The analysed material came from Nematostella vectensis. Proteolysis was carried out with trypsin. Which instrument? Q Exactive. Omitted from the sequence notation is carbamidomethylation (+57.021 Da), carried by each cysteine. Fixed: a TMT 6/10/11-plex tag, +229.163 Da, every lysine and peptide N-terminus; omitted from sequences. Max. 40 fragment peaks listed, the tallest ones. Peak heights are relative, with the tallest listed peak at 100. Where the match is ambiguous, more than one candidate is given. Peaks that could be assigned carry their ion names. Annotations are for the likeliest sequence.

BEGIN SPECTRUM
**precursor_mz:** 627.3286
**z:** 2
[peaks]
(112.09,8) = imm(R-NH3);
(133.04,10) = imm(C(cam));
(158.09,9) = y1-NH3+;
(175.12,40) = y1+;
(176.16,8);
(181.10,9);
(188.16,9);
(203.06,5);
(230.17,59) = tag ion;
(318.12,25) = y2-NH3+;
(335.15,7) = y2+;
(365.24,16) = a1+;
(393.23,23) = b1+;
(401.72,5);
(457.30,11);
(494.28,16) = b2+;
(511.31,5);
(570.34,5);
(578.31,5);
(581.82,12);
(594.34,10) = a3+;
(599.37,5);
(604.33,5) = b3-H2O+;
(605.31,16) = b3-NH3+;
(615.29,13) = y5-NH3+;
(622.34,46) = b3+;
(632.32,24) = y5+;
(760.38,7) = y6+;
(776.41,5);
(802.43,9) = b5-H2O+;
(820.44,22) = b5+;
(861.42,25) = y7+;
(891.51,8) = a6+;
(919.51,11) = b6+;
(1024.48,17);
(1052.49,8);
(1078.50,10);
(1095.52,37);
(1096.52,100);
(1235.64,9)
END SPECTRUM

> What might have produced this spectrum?
YTQPTVCR
Chance of being right: 0.99